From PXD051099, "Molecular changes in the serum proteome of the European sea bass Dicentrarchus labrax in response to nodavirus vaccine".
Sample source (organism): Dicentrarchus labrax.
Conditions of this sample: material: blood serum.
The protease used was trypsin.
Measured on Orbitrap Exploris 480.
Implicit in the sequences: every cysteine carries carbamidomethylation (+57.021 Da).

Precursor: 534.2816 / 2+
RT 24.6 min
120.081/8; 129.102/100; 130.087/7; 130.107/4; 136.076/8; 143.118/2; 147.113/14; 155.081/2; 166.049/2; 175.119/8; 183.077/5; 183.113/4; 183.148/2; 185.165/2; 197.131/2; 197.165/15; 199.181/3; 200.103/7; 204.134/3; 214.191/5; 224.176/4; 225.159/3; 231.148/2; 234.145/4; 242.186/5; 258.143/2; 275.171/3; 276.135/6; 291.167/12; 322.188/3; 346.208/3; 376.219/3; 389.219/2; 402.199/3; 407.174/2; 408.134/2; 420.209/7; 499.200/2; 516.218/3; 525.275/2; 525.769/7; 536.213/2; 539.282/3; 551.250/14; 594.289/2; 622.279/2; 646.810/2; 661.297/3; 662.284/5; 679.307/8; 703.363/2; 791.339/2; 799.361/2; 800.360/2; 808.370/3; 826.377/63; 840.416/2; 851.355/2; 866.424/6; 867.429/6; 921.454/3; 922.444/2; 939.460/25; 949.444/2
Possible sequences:
  KIFQMEGSK [99%]
Elemental formula: C47H78N12O14S | Monoisotopic mass: 1066.5481 Da | Error: +0.5 ppm | Bond coverage: 8 of 8 | Neutral mass: 1066.549 Da
Ion assignments: 129.102 y1-H2O, 826.377 y7, 939.460 y8, 551.250 y5, 147.113 y1, 291.167 y3, 120.081 imm(F), 679.307 y6, 130.087 y1-NH3, 525.769 parent-NH3++, 420.209 y4, 276.135 int(FQ), 662.284 y6-NH3, 242.186 b2, 214.191 a2, 130.107 y1-H2O isotope, 224.176 b2-H2O, 234.145 y2, 808.370 y7-H2O, 225.159 b2-NH3, 402.199 y4-H2O, 661.297 y6-H2O, 921.454 b8, 407.174 int(FQM), 525.275 parent-H2O++, 536.213 int(FQME), 389.219 int(IFQ)